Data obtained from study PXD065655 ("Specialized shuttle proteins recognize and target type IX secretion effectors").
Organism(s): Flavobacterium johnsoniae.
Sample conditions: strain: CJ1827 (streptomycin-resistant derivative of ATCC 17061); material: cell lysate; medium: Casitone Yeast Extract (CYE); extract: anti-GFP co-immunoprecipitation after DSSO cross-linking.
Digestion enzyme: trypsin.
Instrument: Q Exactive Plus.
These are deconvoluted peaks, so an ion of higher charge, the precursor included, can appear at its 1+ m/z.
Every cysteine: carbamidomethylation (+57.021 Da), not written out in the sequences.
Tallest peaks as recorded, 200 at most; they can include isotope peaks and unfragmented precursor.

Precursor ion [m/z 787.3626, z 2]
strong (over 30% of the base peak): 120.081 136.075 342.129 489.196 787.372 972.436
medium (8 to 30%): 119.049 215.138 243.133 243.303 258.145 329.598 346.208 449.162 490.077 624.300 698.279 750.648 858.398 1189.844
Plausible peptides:
#1 [Gln->pyro-Glu]-QTEFLNAYYDAQK (99%)
Modifications: cyclisation to pyroglutamate on the N-terminus | Elemental formula: C72H100N16O24 | Calculated monoisotopic mass: 1572.7096 Da | Precursor mass error: +0.6 ppm | Explained intensity: 63% | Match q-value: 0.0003
Assigned peaks: 120.081 -> F immonium, 136.075 -> Y immonium, 258.145 -> y2-NH3, 342.129 -> b3, 346.208 -> y3, 489.196 -> b4, 624.300 -> y5, 858.398 -> y7, 972.436 -> y8